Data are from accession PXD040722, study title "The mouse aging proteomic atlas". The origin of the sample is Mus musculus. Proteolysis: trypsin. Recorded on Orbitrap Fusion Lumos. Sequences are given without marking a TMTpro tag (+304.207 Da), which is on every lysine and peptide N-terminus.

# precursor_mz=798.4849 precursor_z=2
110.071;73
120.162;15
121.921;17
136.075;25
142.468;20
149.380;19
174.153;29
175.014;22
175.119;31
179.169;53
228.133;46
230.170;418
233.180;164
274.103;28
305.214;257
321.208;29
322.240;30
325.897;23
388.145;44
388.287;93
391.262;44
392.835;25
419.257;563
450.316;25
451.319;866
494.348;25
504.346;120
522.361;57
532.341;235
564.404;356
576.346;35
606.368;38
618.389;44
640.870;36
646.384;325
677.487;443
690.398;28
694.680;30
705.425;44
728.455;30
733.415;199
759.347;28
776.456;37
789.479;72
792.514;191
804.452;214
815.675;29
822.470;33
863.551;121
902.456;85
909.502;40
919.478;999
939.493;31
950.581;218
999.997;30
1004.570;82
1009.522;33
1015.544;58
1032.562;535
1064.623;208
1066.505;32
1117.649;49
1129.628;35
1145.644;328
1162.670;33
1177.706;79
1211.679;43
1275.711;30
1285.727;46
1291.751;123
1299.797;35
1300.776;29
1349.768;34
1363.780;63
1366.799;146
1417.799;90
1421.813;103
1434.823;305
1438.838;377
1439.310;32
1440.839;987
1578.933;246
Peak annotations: y1+ (451.319), y2+ (564.404), y3+ (677.487), y4+ (792.514), y5+ (863.551), y6+ (950.581), y7+ (1064.623), y8+ (1177.706), b1+ (419.257), b2+ (532.341), b3+ (646.384), b4+ (733.415), b5+ (804.452), b6+ (919.478), b7+ (1032.562), b8+ (1145.644), b6-NH3+ (902.456), b7-NH3+ (1015.544), a1+ (391.262), a2+ (504.346), a3+ (618.389), a4+ (705.425), a5+ (776.456), a7+ (1004.570), a8+ (1117.649), precursor-H2O++ (789.479), internal LN (228.133), internal SAD (274.103), internal NSAD (388.145), tag ion (305.214)
Interpretation: NLNSADLLK (prob. 0.99)
Elemental formula: C58[13C]14H124N14[15N]4O21
Calculated monoisotopic mass: 1594.9540 Da
Error: +0.8 ppm
Precursor neutral mass: 1594.955 Da
Specificity: one end was not made by the enzyme
Residues whose order the peaks leave open: none